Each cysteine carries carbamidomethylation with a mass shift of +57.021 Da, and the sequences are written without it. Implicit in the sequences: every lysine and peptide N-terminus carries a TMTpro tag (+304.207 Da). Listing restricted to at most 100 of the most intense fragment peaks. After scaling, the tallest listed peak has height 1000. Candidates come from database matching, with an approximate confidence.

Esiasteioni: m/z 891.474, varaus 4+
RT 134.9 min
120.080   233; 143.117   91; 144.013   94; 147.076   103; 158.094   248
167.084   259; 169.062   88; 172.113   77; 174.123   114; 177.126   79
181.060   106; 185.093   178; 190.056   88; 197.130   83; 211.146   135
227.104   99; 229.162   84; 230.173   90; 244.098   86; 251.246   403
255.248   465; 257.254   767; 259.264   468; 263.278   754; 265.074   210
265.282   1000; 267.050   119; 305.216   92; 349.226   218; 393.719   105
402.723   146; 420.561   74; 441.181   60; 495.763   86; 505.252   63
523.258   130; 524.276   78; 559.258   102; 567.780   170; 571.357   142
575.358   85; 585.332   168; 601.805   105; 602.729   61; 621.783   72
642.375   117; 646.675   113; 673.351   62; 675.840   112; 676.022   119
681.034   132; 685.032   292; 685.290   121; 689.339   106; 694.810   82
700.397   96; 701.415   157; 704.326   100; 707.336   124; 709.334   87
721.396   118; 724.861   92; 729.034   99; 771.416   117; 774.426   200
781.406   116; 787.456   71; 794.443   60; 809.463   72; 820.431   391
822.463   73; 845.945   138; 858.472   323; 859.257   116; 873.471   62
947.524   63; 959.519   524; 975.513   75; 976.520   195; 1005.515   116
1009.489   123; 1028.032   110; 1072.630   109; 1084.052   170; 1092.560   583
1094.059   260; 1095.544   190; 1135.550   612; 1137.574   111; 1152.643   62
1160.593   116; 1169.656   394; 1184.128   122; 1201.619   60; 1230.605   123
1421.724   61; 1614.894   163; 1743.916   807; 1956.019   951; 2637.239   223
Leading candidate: DSLTTADSSKEPDPMPLPLTASETVVPR (good, 90%)
Formula: C142[13C]14H258N34[15N]4O53S
Calculated mass: 3561.8733 Da
Bond coverage: 13 of 27
Annotated peaks: b13 (1956.019), b11 (1743.916), b15²⁺ (1092.560), y9 (959.519), y11 (1169.656), y8 (858.472), y1-NH3 (158.094), b8 (1095.544), b15-NH3²⁺ (1084.052), y11²⁺ (585.332), b10 (1614.894), y5 (571.357), b4 (721.396), y6 (700.397), cleaved tag (305.216), b5 (822.463), y11-NH3 (1152.643), y24²⁺ (1421.724), y19³⁺ (794.443), internal-PDPM (441.181)

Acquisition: The origin of the sample is Cricetulus griseus. The sample: run type: fraction series; strain: CHO-K1 GS; material: cells; extract: tryptic peptides, high pH reversed-phase fraction; fraction: fraction 2. The protease here was trypsin. The mass spectrometer was timsTOF Pro.